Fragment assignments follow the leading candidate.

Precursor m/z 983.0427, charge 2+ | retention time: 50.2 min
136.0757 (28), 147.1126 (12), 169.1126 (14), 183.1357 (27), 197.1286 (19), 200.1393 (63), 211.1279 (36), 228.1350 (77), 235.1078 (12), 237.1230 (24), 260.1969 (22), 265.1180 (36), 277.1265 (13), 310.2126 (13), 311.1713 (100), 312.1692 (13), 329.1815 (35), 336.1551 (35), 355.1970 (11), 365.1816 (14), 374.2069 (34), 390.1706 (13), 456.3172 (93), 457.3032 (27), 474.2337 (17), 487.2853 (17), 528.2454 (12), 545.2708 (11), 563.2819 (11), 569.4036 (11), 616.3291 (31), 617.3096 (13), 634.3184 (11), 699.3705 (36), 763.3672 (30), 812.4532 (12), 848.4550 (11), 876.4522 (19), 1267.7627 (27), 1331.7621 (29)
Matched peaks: y1 147.1126, y2 260.1969, y4 456.3172, y5 569.4036, y11 1331.7621, b2 228.1350, b3 329.1815, b5 563.2819, b6 634.3184, y11-CH4SO 1267.7627, b3-H2O 311.1713, b4-H2O 474.2337, b5-H2O 545.2708, a2 200.1393, internal-PV 197.1286, internal-YA 235.1078, internal-TY-CO 237.1230, internal-TY 265.1180, internal-IPV 310.2126, internal-TYA 336.1551, internal-PLY 374.2069, internal-LEM[Oxidation] 390.1706, internal-PLYLE 616.3291, internal-PLYLEM[Oxidation] 763.3672, immonium Y 136.0757
Peptide: NLTYAAPLYLEM[Oxidation]IPVIK
Est. probability: 99%
Modifications: oxidation on M12
Precursor error: +0.8 ppm
Intensity explained: 74%
Backbone bonds with an ion: 8 of 16
Protein's organism: Pyrococcus furiosus
Order not shown by the fragments: N1-L2, Y4-A5, P7-M12, P14-V15

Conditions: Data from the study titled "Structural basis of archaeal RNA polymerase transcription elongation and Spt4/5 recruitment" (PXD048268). The sample derives from Pyrococcus furiosus. Experimental condition: material: His-tag affinity eluate from cell lysate; genotype: His-tagged rpoD (RNA polymerase subunit D); treatment: pulldown bait: His-tagged RNA polymerase; time: 12 hours growth; medium: half-strength SME with yeast extract, peptone, pyruvate; setting: 95 °C, anaerobic. Digestion: trypsin. The instrument was Q Exactive HF.